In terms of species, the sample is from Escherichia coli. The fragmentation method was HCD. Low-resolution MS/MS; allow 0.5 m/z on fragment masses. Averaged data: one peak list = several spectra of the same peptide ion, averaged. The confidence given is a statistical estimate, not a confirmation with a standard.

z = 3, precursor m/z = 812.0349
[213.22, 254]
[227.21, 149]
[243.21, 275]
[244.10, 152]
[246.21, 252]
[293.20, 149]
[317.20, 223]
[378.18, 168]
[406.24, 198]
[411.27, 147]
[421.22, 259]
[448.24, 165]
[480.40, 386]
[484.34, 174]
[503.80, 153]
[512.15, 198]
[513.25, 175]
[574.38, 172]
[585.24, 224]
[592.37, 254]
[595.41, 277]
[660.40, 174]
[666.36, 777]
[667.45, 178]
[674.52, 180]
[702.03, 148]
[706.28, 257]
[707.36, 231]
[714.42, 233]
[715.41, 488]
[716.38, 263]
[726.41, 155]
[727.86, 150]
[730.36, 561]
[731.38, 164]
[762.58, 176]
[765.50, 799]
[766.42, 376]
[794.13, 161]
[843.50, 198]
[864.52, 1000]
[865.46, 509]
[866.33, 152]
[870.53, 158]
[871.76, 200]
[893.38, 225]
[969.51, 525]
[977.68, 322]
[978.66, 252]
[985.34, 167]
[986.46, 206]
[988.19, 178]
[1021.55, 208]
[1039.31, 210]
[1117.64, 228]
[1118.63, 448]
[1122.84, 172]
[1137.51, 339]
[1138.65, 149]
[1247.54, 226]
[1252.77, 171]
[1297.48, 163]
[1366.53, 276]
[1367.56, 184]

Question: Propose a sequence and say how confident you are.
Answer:
* NAGYSVDGGM[Oxidation]AEEC[Carbamidomethyl]IVVADYAVK (confident, 99%)

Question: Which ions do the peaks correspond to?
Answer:
* 243.21 = b3
* 246.21 = y2
* 317.20 = y3
* 406.24 = b4
* 480.40 = y4
* 574.38 = b6-H2O
* 592.37 = b6
* 595.41 = y5
* 666.36 = y6
* 667.45 = y6 iso1
* 765.50 = y7
* 766.42 = y7 iso1
* 864.52 = y8
* 865.46 = y8 iso1
* 977.68 = y9
* 978.66 = y9 iso1
* 1137.51 = y10
* 1138.65 = y10 iso1
* 1297.48 = b13

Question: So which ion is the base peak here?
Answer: For m/z 864.52, the assignment is y8: the last 8 residues (VVADYAVK), charge 1+.

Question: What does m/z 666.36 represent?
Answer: The ion y6 accounts for m/z 666.36: the last 6 residues (ADYAVK), charge 1+.

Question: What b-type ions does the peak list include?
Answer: b3, b4, b6 and b13.